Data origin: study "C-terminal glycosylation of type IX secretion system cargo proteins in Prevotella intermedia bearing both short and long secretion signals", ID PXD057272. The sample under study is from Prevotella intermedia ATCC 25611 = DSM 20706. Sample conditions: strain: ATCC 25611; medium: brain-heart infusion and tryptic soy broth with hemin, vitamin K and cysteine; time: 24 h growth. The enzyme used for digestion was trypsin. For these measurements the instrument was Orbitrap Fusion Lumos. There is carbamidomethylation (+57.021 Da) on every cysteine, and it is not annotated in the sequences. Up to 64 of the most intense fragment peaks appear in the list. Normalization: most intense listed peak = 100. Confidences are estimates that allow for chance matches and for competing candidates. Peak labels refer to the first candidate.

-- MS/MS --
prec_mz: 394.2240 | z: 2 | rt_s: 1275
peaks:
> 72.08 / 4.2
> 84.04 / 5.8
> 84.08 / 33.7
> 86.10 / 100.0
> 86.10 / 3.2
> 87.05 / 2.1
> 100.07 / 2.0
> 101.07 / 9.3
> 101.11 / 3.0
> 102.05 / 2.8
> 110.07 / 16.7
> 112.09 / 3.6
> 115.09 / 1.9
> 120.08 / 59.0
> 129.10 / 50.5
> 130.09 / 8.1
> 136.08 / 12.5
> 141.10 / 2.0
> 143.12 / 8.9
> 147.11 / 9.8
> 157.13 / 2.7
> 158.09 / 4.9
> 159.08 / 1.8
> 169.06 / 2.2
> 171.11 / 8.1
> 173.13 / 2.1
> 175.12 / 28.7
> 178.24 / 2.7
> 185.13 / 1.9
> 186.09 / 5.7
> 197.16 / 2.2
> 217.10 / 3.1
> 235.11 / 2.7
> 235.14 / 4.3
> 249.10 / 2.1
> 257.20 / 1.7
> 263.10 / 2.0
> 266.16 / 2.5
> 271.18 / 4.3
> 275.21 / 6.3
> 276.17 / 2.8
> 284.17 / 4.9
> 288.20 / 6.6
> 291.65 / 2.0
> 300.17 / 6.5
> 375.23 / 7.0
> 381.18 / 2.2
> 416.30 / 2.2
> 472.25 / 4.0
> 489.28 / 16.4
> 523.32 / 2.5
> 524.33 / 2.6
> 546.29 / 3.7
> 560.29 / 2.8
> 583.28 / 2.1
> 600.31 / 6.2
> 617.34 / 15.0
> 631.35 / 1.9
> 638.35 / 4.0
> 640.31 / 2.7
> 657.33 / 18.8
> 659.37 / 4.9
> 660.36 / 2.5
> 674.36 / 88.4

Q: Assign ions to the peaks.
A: 175.12 = y1, 288.20 = y2, 375.23 = y3, 489.28 = y4, 617.34 = y5, 674.36 = y6, 171.11 = b2, 158.09 = y1-NH3, 472.25 = y4-NH3, 600.31 = y5-NH3, 300.17 = y5-H2O^2, 657.33 = y6-NH3, 143.12 = a2, 271.18 = a3, 186.09 = internal GQ, 84.04 = imm. Q-NH3, 86.10 = imm. L/I, 87.05 = imm. N, 101.07 = imm. Q, 112.09 = imm. R-NH3

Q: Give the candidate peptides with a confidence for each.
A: IGQNSLR [99%]